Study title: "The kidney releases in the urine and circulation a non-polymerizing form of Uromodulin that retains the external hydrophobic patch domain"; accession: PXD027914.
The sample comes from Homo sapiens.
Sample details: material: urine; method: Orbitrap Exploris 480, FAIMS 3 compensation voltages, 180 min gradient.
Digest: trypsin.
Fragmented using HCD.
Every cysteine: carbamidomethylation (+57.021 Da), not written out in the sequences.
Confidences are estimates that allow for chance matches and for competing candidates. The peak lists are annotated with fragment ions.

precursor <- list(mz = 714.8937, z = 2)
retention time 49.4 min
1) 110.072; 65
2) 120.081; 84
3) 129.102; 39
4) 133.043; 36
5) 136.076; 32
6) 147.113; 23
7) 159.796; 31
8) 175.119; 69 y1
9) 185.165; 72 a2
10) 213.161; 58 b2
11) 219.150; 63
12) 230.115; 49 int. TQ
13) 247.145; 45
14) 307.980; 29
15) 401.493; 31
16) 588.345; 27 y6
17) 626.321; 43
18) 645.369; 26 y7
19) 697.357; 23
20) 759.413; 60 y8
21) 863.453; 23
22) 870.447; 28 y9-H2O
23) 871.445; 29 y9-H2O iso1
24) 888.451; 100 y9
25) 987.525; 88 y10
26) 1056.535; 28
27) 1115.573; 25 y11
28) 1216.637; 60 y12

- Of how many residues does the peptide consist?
  It contains 14 residues.

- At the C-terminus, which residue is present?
  R (arginine).

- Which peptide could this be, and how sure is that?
  LVTQVENGGVLGSR 0.99

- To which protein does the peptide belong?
  Pyruvate kinase PKLR (PKLR, P30613), residues 236 to 249.

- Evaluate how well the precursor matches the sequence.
  Taking 714.8939 as the calculated m/z, the error equals -0.3 ppm.

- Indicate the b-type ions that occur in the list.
  b2.